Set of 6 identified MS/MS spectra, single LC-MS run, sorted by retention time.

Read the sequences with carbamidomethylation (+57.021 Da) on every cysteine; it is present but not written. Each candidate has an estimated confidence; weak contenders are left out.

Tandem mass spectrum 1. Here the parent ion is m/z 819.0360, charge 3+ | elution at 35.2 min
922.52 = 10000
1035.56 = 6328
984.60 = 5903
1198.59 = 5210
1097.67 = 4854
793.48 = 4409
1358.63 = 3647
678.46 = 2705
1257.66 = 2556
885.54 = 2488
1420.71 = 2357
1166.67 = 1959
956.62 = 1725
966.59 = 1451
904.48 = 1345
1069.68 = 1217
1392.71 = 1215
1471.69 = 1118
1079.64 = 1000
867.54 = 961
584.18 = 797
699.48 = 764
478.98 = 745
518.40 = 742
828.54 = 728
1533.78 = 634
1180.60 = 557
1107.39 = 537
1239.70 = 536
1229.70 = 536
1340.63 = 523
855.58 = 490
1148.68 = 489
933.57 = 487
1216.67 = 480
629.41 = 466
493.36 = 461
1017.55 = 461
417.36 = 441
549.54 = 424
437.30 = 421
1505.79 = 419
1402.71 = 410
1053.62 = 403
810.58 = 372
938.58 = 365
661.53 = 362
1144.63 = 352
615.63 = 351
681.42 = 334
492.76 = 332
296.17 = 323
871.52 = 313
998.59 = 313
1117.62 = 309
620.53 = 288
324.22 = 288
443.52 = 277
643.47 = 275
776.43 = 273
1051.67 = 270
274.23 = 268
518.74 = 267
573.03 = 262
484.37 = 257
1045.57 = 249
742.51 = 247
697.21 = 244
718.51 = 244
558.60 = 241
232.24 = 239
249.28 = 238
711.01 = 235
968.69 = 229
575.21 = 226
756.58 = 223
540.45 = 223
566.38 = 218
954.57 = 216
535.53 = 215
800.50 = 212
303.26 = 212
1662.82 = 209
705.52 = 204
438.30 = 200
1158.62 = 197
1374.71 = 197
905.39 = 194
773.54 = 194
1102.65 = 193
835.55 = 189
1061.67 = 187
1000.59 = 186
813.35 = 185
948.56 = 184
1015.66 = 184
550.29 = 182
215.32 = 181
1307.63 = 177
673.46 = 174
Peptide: EIGRQDEGVLCYIEDCTNAGR
Reliability: confident, 99%
Alternatives: none
Modified residues: only the fixed ones; Molecular formula: C99H159N31O38S2; Cleavages seen: 14 of 20; Order not fixed by the main ion series: E1-D6, G20-R21
Labelled peaks:
232.24  y2
303.26  y3
417.36  y4
518.40  y5
549.54  b10++
566.38  b5-H2O
629.41  b11++
678.46  y6
681.42  b6-H2O
699.48  b6
711.01  b12++
793.48  y7
800.50  a7
810.58  b7-H2O
828.54  b7
867.54  b8-H2O
885.54  b8
904.48  y8-H2O
905.39  y8-H2O isotope
922.52  y8
956.62  a9
966.59  b9-H2O
984.60  b9
1017.55  y9-H2O
1035.56  y9
1069.68  y18-H2O++ or a10
1079.64  b10-H2O
1097.67  b10
1180.60  y10-H2O
1198.59  y10
1239.70  b11-H2O
1257.66  b11
1340.63  y11-H2O
1358.63  y11
1420.71  b12
1471.69  y12
1533.78  b13
1662.82  b14

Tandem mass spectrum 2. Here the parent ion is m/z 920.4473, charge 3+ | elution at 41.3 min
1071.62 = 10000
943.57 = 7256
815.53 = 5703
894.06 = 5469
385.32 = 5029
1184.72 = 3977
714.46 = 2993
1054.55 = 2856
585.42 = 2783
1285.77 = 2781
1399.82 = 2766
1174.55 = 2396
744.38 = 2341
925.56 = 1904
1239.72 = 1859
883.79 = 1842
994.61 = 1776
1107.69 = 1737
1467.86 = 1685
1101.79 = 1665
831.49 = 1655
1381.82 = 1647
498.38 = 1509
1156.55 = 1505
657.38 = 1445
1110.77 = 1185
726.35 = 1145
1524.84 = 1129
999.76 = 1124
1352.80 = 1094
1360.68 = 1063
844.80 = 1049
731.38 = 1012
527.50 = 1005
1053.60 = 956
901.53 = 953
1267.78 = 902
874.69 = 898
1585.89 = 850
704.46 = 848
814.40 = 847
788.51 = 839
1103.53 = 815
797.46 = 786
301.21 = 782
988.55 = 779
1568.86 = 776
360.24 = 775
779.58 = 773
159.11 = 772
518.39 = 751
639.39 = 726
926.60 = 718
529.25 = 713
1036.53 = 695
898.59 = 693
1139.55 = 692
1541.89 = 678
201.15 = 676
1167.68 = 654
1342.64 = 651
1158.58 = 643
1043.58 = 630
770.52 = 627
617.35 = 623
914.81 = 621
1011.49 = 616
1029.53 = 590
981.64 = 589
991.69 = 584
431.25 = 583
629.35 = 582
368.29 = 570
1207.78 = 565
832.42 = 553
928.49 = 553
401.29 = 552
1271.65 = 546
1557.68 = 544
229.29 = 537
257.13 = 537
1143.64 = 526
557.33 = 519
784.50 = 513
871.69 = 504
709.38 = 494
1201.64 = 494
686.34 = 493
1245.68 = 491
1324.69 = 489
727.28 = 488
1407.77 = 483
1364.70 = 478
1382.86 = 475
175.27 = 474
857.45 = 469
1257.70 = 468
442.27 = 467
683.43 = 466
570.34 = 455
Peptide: DLGDQQSPFDAWNTLQQTESLPLR
Reliability: confident, 99%
Alternatives: none
Modified residues: none; Molecular formula: C120H183N33O42; Cleavages seen: 19 of 23; Order not fixed by the main ion series: D1-L2, G3-D4, P8-F9, P22-L23
Labelled peaks:
159.11  Imm-W
175.27  y1
229.29  b2
368.29  y3-NH3
385.32  y3
401.29  b4
498.38  y4
529.25  b5
585.42  y5
629.35  a6
639.39  b6-H2O
657.38  b6
714.46  y6
726.35  b7-H2O
744.38  b7
784.50  y13-H2O++
788.51  b14++
797.46  y7-H2O
815.53  y7
844.80  b15++
925.56  y8-H2O
943.57  y8
988.55  b9
999.76  y17-H2O++
1053.60  y9-H2O
1054.55  y9-NH3
1071.62  y9
1103.53  b10
1156.55  b11-H2O
1167.68  y10-NH3
1174.55  b11
1184.72  y10
1267.78  y11-H2O
1285.77  y11
1342.64  b12-H2O
1360.68  b12
1381.82  y12-H2O
1382.86  y12-H2O isotope
1399.82  y12
1557.68  b14-H2O
1568.86  y13-NH3
1585.89  y13

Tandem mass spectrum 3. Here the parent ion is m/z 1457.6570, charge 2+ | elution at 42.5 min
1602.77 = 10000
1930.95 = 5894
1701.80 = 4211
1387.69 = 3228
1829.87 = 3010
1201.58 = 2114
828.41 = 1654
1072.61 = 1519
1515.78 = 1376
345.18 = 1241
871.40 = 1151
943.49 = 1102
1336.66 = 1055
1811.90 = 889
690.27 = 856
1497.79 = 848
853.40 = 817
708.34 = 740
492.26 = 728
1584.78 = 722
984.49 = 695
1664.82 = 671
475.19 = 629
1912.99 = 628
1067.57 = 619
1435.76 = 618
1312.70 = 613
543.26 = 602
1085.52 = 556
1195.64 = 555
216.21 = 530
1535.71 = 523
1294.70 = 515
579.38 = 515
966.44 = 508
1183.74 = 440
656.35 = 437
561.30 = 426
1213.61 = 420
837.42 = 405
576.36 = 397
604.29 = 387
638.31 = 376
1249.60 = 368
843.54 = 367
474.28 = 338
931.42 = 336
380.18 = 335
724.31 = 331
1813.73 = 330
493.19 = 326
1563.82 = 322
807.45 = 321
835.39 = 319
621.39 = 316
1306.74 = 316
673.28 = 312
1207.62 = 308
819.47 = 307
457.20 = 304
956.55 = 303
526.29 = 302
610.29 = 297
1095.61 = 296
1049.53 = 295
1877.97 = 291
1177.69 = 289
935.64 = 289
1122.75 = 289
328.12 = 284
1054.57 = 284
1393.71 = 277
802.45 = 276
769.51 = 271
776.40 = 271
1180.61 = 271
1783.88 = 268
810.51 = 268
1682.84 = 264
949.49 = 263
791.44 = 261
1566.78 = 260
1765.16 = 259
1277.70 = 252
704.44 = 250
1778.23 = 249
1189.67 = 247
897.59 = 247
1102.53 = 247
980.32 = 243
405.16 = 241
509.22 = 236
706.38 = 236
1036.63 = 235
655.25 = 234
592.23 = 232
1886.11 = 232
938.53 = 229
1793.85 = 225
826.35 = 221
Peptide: SQEFSEYLTQVSQWEEDRYLETF
Reliability: confident, 99%
Alternatives: none
Modified residues: none; Molecular formula: C131H184N30O46; Cleavages seen: 17 of 22; Order not fixed by the main ion series: S1-Q2, R18-Y19, L20-F23
Labelled peaks:
216.21  b2
328.12  b3-NH3
345.18  b3
474.28  b4-H2O
475.19  b4-NH3
492.26  b4
493.19  b4 isotope
509.22  y4
561.30  b5-H2O
579.38  b5
690.27  b6-H2O
708.34  b6
810.51  y6-H2O
828.41  y6
853.40  b7-H2O
871.40  b7
943.49  y7
956.55  a8
966.44  b8-H2O
984.49  b8
1054.57  y8-H2O
1067.57  b9-H2O
1072.61  y8
1085.52  b9
1195.64  b10-H2O
1201.58  y9
1213.61  b10
1294.70  b11-H2O
1312.70  b11
1387.69  y10
1497.79  y11-H2O
1515.78  y11
1584.78  y12-H2O
1602.77  y12
1701.80  y13
1811.90  y14-H2O
1829.87  y14
1912.99  y15-H2O
1930.95  y15

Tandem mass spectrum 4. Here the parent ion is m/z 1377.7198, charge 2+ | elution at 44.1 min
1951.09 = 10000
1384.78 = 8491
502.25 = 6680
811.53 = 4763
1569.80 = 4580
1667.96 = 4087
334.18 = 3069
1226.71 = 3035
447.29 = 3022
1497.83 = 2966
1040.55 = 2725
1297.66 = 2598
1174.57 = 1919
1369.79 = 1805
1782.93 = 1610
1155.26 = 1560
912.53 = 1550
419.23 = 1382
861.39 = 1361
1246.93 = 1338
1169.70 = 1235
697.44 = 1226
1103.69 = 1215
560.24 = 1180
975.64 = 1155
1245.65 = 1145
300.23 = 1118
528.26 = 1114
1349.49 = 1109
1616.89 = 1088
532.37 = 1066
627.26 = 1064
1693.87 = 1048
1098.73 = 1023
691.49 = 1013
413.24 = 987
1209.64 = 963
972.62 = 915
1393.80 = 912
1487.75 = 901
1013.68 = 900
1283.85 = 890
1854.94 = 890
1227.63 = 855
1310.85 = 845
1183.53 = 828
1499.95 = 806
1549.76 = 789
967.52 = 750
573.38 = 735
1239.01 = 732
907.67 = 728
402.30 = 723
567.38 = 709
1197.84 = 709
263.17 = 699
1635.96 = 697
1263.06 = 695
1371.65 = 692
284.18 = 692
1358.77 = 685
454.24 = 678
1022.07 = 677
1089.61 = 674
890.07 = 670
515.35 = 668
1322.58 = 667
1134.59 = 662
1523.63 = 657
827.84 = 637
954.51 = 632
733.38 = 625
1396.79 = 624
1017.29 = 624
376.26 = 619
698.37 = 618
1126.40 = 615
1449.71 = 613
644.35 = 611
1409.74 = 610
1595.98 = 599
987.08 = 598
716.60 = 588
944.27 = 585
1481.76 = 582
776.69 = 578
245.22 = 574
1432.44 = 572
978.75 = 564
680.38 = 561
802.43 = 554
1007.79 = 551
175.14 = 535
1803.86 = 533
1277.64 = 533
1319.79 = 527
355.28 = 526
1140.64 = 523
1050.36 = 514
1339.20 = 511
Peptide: FDALLPFPADVAISAGEGATPLVPTER
Reliability: confident, 99%
Alternatives: none
Modified residues: none; Molecular formula: C126H196N30O39; Cleavages seen: 17 of 26; Order not fixed by the main ion series: F1-D2, P6-F7, P8-A9, V11-A12, G18-A19, P21-V23, P24-E26
Labelled peaks:
175.14  y1
245.22  b2-H2O
263.17  b2
334.18  b3
419.23  a4
447.29  b4
502.25  y4
532.37  a5
560.24  b5
697.44  y6-NH3
698.37  y6-NH3 isotope
811.53  y7
912.53  y8
954.51  b9-H2O
972.62  b9
1040.55  y10
1169.70  y11
1209.64  y12-NH3
1226.71  y12
1227.63  y12 isotope
1246.93  y25++
1297.66  y13
1384.78  y14
1497.83  y15
1667.96  y17
1782.93  y18
1951.09  y20

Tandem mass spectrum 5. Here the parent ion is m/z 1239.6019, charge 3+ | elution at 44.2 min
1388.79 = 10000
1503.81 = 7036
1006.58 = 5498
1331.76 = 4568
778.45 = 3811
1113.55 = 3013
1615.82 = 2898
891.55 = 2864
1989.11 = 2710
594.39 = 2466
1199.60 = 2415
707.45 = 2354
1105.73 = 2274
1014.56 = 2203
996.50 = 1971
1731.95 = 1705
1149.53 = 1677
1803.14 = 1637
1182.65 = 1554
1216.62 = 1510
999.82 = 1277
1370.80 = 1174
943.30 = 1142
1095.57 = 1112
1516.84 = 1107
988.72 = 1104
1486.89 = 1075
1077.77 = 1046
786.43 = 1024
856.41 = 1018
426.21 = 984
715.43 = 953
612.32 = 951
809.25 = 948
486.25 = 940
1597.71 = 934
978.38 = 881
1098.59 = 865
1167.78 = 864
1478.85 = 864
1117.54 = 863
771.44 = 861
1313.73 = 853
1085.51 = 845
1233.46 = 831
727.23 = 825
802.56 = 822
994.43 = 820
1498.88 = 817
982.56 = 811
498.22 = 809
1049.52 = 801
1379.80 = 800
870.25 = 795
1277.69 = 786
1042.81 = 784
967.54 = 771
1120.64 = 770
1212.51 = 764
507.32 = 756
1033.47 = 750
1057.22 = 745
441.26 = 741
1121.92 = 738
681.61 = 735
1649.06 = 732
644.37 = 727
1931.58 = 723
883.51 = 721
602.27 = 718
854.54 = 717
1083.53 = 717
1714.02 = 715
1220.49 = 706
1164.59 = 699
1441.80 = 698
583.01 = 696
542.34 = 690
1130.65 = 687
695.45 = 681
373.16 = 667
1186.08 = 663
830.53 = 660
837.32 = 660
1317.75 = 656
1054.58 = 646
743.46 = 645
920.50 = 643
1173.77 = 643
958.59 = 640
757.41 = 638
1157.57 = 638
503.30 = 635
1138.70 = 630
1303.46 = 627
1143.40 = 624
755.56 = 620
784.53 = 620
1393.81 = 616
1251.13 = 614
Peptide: AGLALDADESAVSMGQVIGEADLDGPEVDIALSNFAR
Reliability: confident, 99%
Alternatives: none
Modified residues: none; Molecular formula: C158H254N42O59S; Cleavages seen: 20 of 36; Order not fixed by the main ion series: A1-L5, D6-A7, D8-E9, S10-A11, S13-Q16, G19-A21, P26-E27, N34-R37
Labelled peaks:
426.21  b5
507.32  y4
594.39  y5
612.32  b7
707.45  y6
778.45  y7
809.25  y15++
856.41  b9
891.55  y8
996.50  b11-H2O
1006.58  y9
1014.56  b11
1095.57  b12-H2O
1098.59  b23-H2O++
1105.73  y10
1113.55  b12
1182.65  b13-H2O
1216.62  y11-H2O
1313.73  y12-H2O or b14-H2O
1331.76  y12
1370.80  y13-H2O
1388.79  y13
1486.89  y29-H2O++ or y14-NH3
1503.81  y14
1516.84  b16
1615.82  b17
1731.95  y16
1989.11  y19

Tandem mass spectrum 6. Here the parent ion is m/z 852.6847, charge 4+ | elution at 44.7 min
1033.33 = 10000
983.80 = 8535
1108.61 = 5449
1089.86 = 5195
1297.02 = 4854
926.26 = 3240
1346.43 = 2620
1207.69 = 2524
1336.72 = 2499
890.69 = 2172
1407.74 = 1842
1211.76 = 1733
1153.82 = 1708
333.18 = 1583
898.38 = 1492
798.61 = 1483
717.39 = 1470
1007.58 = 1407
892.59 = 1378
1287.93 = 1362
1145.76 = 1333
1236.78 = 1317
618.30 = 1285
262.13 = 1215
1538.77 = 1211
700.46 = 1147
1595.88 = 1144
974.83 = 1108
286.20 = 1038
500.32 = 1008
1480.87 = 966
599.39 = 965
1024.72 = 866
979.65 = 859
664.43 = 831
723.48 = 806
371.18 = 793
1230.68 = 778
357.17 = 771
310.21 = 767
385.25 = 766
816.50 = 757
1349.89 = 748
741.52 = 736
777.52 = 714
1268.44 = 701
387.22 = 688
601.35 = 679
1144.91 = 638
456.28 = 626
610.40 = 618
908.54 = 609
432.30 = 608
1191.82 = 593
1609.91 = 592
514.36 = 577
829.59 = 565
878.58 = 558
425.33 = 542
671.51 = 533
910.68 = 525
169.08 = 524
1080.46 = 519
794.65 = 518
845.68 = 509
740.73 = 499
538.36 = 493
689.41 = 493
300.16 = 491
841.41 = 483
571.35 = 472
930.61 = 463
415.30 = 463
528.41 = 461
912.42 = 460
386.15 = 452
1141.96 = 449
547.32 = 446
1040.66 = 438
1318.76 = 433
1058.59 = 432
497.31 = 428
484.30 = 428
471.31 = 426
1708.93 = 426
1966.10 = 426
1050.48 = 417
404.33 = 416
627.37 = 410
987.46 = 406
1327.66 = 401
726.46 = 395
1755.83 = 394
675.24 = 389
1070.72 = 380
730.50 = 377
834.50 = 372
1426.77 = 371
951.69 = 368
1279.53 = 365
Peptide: FNAVDAVVGNDQLVDAAIDMLKEANAGKLDYK
Reliability: confident, 99%
Alternatives: none
Modified residues: none; Molecular formula: C149H239N39O50S; Cleavages seen: 26 of 31; Order not fixed by the main ion series: F1-N2, G9-N10, N25-A26, G27-K28, Y31-K32
Labelled peaks:
262.13  b2
310.21  y2
333.18  b3
415.30  b4-NH3
425.33  y3
432.30  b4
538.36  y4
547.32  b5
601.35  b6-NH3
618.30  b6
717.39  b7
723.48  y6
777.52  y7-NH3
798.61  y14++
816.50  b8
841.41  b17-H2O++
890.69  y16++
908.54  y8
926.26  y17++
979.65  y9
983.80  y18++
987.46  b10
1033.33  y19++
1089.86  y20++
1108.61  y10
1153.82  y21++
1230.68  b12
1236.78  y11
1297.02  y24++
1346.43  y25++
1349.89  y12
1426.77  b28-H2O++
1480.87  y13
1538.77  y29++
1595.88  y14
1708.93  y15
1966.10  y18

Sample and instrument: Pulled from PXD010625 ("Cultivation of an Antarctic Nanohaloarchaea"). Cell pellet bead-beaten in RIPA buffer; proteins separated on 3-8% Tris-acetate gel, silver-stained, sliced by size range, reduced, alkylated, trypsin-digested in gel; nanoLC-MS/MS on Orbitrap Fusion Lumos. Sample conditions: run type: fraction series; organism: Candidatus Nanohaloarchaeum antarcticus with Halorubrum lacusprofundi (enrichment co-culture); material: cells (whole cell protein extract); extract: SDS-PAGE gel slice, in-gel trypsin digest; fraction: gel slice 52-95 kDa. Enzymatic digestion was performed using trypsin. Mass spectrometer used: Orbitrap Fusion Lumos. MS2 resolution: low (0.5 m/z tolerance).